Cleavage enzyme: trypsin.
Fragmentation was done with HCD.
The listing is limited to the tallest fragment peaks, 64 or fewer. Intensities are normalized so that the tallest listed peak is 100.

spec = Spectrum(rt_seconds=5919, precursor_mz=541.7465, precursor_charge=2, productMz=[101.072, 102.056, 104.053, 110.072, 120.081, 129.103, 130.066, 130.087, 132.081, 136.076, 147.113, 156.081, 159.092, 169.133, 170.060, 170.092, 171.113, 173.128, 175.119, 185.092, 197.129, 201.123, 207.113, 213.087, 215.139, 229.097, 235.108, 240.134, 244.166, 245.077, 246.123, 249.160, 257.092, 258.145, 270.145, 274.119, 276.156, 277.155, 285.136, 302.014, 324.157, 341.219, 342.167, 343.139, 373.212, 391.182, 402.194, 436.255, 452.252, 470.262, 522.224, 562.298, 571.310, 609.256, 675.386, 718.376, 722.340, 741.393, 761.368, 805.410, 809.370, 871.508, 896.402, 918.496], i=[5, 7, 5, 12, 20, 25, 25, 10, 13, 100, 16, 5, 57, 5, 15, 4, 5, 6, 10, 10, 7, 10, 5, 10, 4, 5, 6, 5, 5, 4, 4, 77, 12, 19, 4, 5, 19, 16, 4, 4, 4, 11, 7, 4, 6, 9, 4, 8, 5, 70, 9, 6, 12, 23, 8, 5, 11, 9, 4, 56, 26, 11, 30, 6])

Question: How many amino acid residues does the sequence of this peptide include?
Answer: Length: 9 residues.

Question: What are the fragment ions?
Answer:
imm(E): 102.06
imm(M): 104.05
y1-18: 129.10
y1-17: 130.09
y1: 147.11
imm(W): 159.09
a2: 246.12
y2-18: 258.15
b2: 274.12
y2: 276.16
b3-18: 343.14
y3: 391.18
y4: 522.22
y5: 609.26
y6: 722.34
y7: 809.37
y8: 896.40

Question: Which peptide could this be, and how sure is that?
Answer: WSSLSMDEK
Confidence: 0.99

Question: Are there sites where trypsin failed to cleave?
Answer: No.